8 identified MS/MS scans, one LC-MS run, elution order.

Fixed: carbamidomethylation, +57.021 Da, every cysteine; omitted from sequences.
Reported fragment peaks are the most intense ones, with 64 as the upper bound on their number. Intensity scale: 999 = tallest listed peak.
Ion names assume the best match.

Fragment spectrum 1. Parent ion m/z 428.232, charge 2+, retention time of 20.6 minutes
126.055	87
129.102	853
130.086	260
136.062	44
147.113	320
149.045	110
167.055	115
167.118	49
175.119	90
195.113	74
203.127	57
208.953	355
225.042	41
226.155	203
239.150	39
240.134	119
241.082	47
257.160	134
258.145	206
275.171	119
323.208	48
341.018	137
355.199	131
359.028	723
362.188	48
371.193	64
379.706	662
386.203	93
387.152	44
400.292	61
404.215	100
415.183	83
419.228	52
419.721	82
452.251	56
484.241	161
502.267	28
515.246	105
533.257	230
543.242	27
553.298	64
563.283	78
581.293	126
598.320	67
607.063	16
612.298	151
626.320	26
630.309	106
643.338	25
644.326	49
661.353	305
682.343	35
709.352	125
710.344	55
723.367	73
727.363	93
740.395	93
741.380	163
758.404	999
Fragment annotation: [(129.102, "y1-H2O"), (130.086, "y1-NH3"), (147.113, "y1"), (167.118, "a2"), (195.113, "b2"), (226.155, "PK internal"), (257.160, "y2-H2O"), (258.145, "y2-NH3"), (275.171, "y2"), (323.208, "b3"), (355.199, "PKE internal"), (371.193, "y6-NH3^2"), (379.706, "y6^2"), (386.203, "y3-H2O"), (387.152, "EEQ internal"), (404.215, "y3"), (419.228, "prec-H2O^2"), (419.721, "prec-NH3^2"), (452.251, "b4"), (484.241, "PKEE internal"), (515.246, "y4-H2O"), (533.257, "y4"), (553.298, "a5"), (563.283, "b5-H2O"), (581.293, "b5"), (612.298, "PKEEQ internal"), (643.338, "y5-H2O"), (644.326, "y5-NH3"), (661.353, "y5"), (709.352, "b6"), (740.395, "y6-H2O"), (741.380, "y6-NH3"), (758.404, "y6")]
Proposed sequence: PPKEEQK 99%

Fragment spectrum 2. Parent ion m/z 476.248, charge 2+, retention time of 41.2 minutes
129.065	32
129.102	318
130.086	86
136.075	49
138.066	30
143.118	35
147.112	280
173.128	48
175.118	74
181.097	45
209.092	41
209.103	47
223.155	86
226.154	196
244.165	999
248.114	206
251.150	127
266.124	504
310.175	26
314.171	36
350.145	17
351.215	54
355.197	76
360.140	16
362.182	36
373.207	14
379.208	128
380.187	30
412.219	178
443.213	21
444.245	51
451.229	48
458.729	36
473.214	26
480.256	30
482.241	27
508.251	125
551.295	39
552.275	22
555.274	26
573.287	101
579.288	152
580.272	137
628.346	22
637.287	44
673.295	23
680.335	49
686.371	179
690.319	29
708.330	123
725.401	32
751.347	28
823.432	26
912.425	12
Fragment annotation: [(129.065, "b2"), (129.102, "y1-H2O"), (130.086, "y1-NH3"), (147.112, "y1"), (209.103, "AH internal"), (223.155, "HL-CO internal"), (226.154, "y2-H2O"), (244.165, "y2"), (248.114, "b3-H2O"), (251.150, "HL internal"), (266.124, "b3"), (314.171, "LEA internal"), (351.215, "a4"), (355.197, "y3-H2O"), (373.207, "y3"), (379.208, "b4"), (412.219, "y7^2"), (443.213, "LEAE internal"), (444.245, "y4"), (451.229, "AHLE internal"), (480.256, "a5"), (508.251, "b5"), (551.295, "a6"), (555.274, "y5-H2O"), (573.287, "y5"), (579.288, "b6"), (680.335, "a7"), (686.371, "y6"), (690.319, "b7-H2O"), (708.330, "b7"), (823.432, "y7")]
Proposed sequence: GAHLEAEPK 99%

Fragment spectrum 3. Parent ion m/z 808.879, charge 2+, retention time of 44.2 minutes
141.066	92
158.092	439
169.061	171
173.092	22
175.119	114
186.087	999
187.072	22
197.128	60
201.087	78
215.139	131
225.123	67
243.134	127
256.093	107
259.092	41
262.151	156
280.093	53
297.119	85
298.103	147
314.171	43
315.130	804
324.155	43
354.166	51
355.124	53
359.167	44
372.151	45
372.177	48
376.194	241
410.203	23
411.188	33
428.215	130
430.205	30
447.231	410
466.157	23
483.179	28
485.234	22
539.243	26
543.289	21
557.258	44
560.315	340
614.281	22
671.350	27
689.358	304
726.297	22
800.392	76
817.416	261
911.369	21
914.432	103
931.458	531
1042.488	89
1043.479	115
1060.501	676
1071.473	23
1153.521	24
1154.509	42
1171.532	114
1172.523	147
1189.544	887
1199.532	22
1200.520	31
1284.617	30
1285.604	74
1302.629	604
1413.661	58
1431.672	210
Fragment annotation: [(158.092, "a2"), (169.061, "b2-NH3"), (173.092, "AE-CO internal"), (175.119, "y1"), (186.087, "b2"), (201.087, "AE internal"), (215.139, "EL-CO internal"), (225.123, "EL-H2O internal"), (243.134, "EL internal"), (259.092, "EE internal"), (262.151, "y2"), (297.119, "b3-H2O"), (298.103, "b3-NH3"), (314.171, "AEL internal"), (315.130, "b3"), (354.166, "ELE-H2O internal"), (359.167, "y3-NH3"), (372.151, "ENQ internal"), (372.177, "ELE internal"), (376.194, "y3"), (410.203, "b4-H2O"), (411.188, "b4-NH3"), (428.215, "b4"), (430.205, "y4-NH3"), (447.231, "y4"), (485.234, "NQEL internal"), (539.243, "b5-H2O"), (543.289, "y5-NH3"), (557.258, "b5"), (560.315, "y5"), (671.350, "y6-H2O"), (689.358, "y6"), (800.392, "y7-NH3"), (817.416, "y7"), (911.369, "b8-NH3"), (914.432, "y8-NH3"), (931.458, "y8"), (1042.488, "y9-H2O"), (1043.479, "y9-NH3"), (1060.501, "y9"), (1171.532, "y10-H2O"), (1172.523, "y10-NH3"), (1189.544, "y10"), (1284.617, "y11-H2O"), (1285.604, "y11-NH3"), (1302.629, "y11"), (1413.661, "y12-H2O"), (1431.672, "y12")]
Proposed sequence: NAELEENQELANSR 99%

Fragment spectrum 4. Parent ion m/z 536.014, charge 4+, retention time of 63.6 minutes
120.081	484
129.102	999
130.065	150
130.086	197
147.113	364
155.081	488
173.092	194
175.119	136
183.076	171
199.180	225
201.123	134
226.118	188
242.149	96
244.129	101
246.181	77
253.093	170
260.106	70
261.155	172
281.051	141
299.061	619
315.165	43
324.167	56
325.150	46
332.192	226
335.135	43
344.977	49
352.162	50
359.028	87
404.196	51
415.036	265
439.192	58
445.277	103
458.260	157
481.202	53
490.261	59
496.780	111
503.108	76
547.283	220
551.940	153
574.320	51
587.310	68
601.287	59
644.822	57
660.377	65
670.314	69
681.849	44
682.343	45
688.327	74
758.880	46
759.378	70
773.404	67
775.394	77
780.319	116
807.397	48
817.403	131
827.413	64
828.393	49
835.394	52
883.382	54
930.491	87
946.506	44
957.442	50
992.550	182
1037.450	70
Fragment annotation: [(129.102, "y1-H2O"), (130.086, "y1-NH3"), (147.113, "y1"), (173.092, "a2"), (183.076, "b2-H2O"), (244.129, "y2-NH3"), (261.155, "y2"), (315.165, "y3-NH3"), (324.167, "SVH internal"), (332.192, "y3"), (352.162, "VHD internal"), (439.192, "SVHD internal"), (445.277, "y4"), (481.202, "HDLN[+0.9840] internal"), (551.940, "y14^3"), (574.320, "y5"), (587.310, "y10^2"), (644.822, "y11^2"), (758.880, "y13^2"), (759.378, "y13^2+i"), (817.403, "y7"), (827.413, "y14^2"), (835.394, "b8-H2O"), (930.491, "y8")]
Proposed sequence: EATSVHDLN[+0.9840]DKLENEIANK 98%

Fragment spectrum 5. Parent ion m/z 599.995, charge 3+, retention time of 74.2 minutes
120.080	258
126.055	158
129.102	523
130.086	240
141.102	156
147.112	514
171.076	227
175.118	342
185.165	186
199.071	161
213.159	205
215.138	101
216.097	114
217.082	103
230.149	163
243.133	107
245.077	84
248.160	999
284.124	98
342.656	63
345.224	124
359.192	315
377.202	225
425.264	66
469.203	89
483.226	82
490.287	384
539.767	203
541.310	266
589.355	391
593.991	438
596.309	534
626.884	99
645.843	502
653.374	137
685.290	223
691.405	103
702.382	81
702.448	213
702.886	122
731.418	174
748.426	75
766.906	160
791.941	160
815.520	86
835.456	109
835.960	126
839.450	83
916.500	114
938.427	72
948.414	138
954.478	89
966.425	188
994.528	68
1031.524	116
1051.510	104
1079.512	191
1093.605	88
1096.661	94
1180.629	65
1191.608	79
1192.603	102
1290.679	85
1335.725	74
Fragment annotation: [(129.102, "y1-H2O"), (130.086, "y1-NH3"), (147.112, "y1"), (185.165, "LV-CO internal"), (199.071, "b2-NH3"), (213.159, "LV internal"), (215.138, "IE-CO internal"), (216.097, "b2"), (230.149, "y2-H2O"), (243.133, "IE internal"), (248.160, "y2"), (342.656, "b6-H2O^2"), (359.192, "y3-H2O"), (377.202, "y3"), (483.226, "b9-H2O^2"), (490.287, "y4"), (539.767, "b10-H2O^2"), (589.355, "y5"), (593.991, "prec-H2O^3"), (596.309, "b11-H2O^2"), (626.884, "y11^2"), (645.843, "b12-H2O^2"), (685.290, "b6-NH3"), (691.405, "y12^2"), (702.382, "b13-H2O^2"), (702.886, "b13-H2O^2+i"), (748.426, "y13^2"), (766.906, "b14-H2O^2"), (791.941, "y14^2"), (815.520, "y7"), (835.456, "y15^2"), (835.960, "y15^2+i"), (966.425, "b9-NH3"), (1079.512, "b10-NH3"), (1096.661, "y10"), (1191.608, "b11-H2O"), (1192.603, "b11-NH3"), (1290.679, "b12-H2O")]
Proposed sequence: QSSNERPPSLLVIETK 99%

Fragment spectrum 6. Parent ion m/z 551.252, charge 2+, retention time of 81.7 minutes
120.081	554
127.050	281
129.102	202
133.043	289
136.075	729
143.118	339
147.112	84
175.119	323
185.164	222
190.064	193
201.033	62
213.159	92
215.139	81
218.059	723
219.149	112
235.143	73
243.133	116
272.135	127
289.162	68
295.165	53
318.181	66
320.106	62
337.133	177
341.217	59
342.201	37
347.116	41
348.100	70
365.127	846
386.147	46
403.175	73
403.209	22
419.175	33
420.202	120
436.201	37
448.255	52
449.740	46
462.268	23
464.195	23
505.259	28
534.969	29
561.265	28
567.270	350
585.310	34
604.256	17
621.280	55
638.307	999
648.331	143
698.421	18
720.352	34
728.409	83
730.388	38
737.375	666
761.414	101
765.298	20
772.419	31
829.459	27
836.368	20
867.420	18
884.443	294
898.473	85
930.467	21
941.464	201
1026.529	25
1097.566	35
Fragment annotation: [(120.081, "immonium F"), (133.043, "a1"), (175.119, "y1"), (190.064, "a2"), (218.059, "b2"), (272.135, "y2-NH3"), (289.162, "y2"), (318.181, "FVA internal"), (337.133, "a3"), (347.116, "b3-H2O"), (365.127, "b3"), (403.175, "y3-NH3"), (420.202, "y3"), (436.201, "a4"), (464.195, "b4"), (567.270, "y4"), (621.280, "y5-NH3"), (638.307, "y5"), (720.352, "y6-NH3"), (737.375, "y6"), (867.420, "y7-NH3"), (884.443, "y7"), (941.464, "y8")]
Proposed sequence: CGFVAFMNR 99%

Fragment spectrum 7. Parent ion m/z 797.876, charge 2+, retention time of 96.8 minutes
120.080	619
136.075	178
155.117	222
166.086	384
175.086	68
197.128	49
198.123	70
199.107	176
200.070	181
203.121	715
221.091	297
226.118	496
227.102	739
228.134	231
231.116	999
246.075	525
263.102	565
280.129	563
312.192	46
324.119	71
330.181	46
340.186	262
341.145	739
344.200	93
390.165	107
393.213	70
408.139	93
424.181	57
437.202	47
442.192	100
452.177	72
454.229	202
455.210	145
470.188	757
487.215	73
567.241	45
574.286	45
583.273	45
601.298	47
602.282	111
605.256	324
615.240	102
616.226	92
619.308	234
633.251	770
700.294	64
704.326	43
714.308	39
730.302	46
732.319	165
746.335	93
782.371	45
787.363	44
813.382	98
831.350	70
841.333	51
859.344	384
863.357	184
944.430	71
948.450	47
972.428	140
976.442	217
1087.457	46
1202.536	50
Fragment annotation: [(120.080, "immonium F"), (136.075, "immonium Y"), (166.086, "y1"), (203.121, "a2"), (231.116, "b2"), (263.102, "y2-NH3"), (280.129, "y2"), (340.186, "PEI internal"), (341.145, "PQD internal"), (344.200, "b3"), (390.165, "EYP internal"), (393.213, "y3"), (408.139, "DEY internal"), (454.229, "IPQD internal"), (470.188, "PQDE internal"), (601.298, "y5-H2O"), (602.282, "y5-NH3"), (619.308, "y5"), (633.251, "PQDEY internal"), (730.302, "PQDEYP internal"), (782.371, "y6"), (813.382, "b7"), (948.450, "a8"), (976.442, "b8"), (1202.536, "b10")]
Proposed sequence: VMIPQDEYPEINF 99%

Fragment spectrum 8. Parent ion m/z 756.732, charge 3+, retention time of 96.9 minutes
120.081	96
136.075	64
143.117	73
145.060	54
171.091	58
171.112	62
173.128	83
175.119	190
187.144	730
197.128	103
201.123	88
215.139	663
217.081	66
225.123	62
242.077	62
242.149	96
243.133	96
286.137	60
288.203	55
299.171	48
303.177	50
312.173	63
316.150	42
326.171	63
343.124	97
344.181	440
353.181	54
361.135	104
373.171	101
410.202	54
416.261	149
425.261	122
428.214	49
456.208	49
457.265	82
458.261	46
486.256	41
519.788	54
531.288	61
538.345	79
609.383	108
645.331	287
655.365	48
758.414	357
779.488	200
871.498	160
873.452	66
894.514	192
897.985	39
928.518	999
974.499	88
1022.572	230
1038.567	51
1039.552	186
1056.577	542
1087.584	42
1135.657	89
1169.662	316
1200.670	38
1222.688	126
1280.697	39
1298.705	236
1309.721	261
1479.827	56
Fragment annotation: [(145.060, "b2"), (175.119, "y1"), (242.077, "b3-H2O"), (242.149, "GLA internal"), (286.137, "DLG internal"), (288.203, "y2"), (316.150, "LSD internal"), (343.124, "b4-H2O"), (361.135, "b4"), (373.171, "SDLG internal"), (425.261, "y3"), (456.208, "b5-H2O"), (538.345, "y4"), (609.383, "y5"), (655.365, "y12^2"), (779.488, "y7"), (894.514, "y8"), (897.985, "y17^2"), (1022.572, "y9"), (1135.657, "y10"), (1222.688, "y11"), (1309.721, "y12"), (1479.827, "y14")]
Proposed sequence: GSDTLSDLGISSLQDGLALHIR 99%

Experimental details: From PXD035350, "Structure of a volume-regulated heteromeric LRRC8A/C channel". Organisms in this study: Homo sapiens and Mus musculus. Proteins were proteolysed with trypsin. Note that the instrument was Orbitrap Exploris 480.